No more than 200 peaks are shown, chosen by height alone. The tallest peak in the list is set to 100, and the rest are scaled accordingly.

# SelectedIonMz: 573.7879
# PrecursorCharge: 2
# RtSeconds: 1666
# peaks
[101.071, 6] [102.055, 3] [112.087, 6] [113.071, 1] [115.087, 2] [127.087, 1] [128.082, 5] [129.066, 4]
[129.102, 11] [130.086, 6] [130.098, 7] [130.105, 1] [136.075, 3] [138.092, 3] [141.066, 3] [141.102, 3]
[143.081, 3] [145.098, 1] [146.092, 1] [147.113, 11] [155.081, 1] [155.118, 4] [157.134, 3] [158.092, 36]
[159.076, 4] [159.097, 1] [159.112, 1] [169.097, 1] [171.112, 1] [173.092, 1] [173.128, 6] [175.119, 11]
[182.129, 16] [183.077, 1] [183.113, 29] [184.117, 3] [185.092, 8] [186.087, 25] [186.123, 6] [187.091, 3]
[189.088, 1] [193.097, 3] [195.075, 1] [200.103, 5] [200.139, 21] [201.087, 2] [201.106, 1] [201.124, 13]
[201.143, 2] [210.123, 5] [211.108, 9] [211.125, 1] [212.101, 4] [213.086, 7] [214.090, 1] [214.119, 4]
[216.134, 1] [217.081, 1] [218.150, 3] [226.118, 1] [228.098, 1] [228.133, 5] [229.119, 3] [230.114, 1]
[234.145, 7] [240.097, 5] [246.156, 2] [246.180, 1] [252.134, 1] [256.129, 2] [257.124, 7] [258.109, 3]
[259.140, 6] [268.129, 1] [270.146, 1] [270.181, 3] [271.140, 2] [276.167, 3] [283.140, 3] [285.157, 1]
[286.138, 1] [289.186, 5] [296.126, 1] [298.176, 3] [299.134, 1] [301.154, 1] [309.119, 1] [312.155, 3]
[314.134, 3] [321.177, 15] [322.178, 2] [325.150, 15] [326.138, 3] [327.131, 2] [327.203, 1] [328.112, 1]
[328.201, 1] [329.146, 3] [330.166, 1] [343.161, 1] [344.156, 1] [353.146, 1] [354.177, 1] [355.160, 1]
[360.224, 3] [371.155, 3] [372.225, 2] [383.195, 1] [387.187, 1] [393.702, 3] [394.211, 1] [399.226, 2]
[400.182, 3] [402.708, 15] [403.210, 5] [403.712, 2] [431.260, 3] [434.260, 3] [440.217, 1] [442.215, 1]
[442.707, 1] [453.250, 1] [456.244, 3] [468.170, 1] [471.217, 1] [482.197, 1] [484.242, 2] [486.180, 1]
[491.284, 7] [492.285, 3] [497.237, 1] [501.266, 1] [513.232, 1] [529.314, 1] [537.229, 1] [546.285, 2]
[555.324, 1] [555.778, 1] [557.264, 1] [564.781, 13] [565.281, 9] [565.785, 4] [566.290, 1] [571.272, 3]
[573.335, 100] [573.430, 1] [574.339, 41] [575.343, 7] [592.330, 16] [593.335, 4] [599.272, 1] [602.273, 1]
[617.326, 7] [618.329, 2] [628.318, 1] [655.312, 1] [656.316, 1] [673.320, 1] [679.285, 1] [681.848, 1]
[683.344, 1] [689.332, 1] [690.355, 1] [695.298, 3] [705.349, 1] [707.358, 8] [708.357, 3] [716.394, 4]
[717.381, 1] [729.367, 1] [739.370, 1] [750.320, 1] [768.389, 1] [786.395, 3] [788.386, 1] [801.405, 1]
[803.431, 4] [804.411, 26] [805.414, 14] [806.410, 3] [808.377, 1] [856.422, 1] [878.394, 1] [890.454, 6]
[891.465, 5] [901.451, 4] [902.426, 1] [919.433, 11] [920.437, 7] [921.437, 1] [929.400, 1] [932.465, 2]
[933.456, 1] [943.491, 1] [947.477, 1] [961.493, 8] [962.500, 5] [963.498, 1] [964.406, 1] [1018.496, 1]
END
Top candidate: (cam)-GAASSVADAAAAK 0.65
Observed mass: 1145.561 Da
Marked peaks: 129.102 y1-H2O, 130.086 y1-NH3, 130.105 y1-H2O 13C, 147.113 y1, 158.092 a2, 159.097 a2 13C, 186.087 b2, 187.091 b2 13C, 200.139 y2-H2O, 201.124 y2-NH3, 212.101 int(AAS-H2O), 214.119 int(AAA), 218.150 y2, 230.114 int(AAS), 257.124 b3, 258.109 int(ADA), 285.157 int(AAAA), 286.138 int(VAD), 289.186 y3, 329.146 int(ADAA), 344.156 b4, 360.224 y4, 393.702 y9-NH3²⁺, 431.260 y5, 546.285 y6, 564.781 precursor-H2O²⁺, 565.281 precursor-H2O²⁺ 13C, 565.785 precursor-H2O²⁺ 13C2, 566.290 precursor-H2O²⁺ 13C3, 617.326 y7, 618.329 y7 13C, 716.394 y8, 786.395 y9-NH3, 803.431 y9, 890.454 y10, 891.465 y10 13C, 943.491 y11-H2O, 961.493 y11, 962.500 y11 13C, 963.498 y11 13C2

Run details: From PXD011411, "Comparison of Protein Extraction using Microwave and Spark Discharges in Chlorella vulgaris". Sample: Chlorella vulgaris. Sample conditions: material: whole cells; treatment: spark discharge; extract: pellet; time: directly processed. Enzyme used for proteolysis: trypsin. Instrument: Q Exactive (fragmentation by HCD).